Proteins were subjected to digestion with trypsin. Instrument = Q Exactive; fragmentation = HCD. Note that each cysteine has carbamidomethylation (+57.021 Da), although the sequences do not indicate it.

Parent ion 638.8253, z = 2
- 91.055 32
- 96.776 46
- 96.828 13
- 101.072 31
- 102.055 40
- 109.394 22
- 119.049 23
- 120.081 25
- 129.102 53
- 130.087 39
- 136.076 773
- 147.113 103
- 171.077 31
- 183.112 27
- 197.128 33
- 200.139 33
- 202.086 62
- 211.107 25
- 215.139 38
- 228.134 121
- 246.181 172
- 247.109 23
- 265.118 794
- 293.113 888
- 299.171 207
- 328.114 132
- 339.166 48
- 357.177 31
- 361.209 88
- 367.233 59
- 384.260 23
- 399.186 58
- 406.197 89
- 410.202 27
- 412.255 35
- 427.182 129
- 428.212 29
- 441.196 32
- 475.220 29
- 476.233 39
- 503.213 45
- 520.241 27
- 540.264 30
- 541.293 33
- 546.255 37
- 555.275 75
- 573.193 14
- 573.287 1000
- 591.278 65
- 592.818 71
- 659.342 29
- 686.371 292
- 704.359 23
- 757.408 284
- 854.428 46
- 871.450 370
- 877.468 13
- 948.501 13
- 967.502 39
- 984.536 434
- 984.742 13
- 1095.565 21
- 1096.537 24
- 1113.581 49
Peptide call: none found